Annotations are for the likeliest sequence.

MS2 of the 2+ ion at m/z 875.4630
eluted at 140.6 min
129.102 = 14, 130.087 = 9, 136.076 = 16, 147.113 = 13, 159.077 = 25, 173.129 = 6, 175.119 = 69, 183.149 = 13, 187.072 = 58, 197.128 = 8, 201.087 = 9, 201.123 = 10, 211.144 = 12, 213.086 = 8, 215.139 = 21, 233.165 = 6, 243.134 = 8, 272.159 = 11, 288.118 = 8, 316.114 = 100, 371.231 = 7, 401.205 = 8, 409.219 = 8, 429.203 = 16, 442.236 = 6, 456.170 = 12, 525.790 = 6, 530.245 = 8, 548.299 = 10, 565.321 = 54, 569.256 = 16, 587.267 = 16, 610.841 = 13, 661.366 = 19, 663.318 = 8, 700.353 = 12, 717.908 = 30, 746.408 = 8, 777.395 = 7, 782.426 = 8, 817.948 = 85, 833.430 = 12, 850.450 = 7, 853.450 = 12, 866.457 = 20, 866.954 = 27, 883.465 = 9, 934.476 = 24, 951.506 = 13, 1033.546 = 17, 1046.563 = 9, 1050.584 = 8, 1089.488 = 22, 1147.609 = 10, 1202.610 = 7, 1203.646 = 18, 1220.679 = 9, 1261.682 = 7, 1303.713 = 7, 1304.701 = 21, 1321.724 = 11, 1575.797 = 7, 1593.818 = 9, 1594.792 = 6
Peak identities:
* 316.11 = b3+
* 817.95 = y15++
* 175.12 = y1+
* 187.07 = b2+
* 565.32 = y4+
* 717.91 = y13++
* 866.95 = prec-NH3++
* 159.08 = a2+
* 934.48 = y8-NH3+
* 1304.70 = y12-NH3+
* 215.14 = int. IT
* 866.46 = prec-H2O++
* 661.37 = y12++
* 1203.65 = y11-NH3+
* 1033.55 = y9-NH3+
* 587.27 = b6+
* 429.20 = b4+
* 569.26 = b6-H2O+
* 951.51 = y8+
* 610.84 = y11++
* 833.43 = y7-NH3+
* 700.35 = b7+
* 1321.72 = y12+
* 272.16 = int. ITG
* 548.30 = y4-NH3+
* 201.12 = int. VT
* 201.09 = int. AE
* 1220.68 = y11+
* 243.13 = int. EI
* 663.32 = y5-NH3+
* 288.12 = a3+
* 197.13 = int. IT-H2O
* 530.25 = b5+
* 401.21 = a4+
* 782.43 = y14++
* 371.23 = int. TGLV
* 1575.80 = b15+
* 1303.71 = y12-H2O+
* 850.45 = y7+
* 525.79 = y9++
* 173.13 = int. VT-CO
Proposed peptides:
* DAEITGLVTGLDSFRR (prob. 99%)
Mods: none; Chemical formula: C75H124N22O26; Monoisotopic mass: 1748.9057 Da; Protein match: Nucleolin homolog 1 (nucl-1, O45181); Protein's organism: Caenorhabditis elegans; Neutral mass: 1748.911 Da; Stretches of unproven order: G10-D12, S13-R15

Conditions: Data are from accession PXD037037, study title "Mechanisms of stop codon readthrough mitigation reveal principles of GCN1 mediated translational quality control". The study's record names Caenorhabditis elegans and Homo sapiens. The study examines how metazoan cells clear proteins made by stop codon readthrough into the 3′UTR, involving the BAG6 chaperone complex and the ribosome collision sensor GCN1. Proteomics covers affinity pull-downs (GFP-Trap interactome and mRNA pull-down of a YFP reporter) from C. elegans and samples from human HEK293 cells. Digest: trypsin. Which instrument and fragmentation? Q Exactive HF and HCD.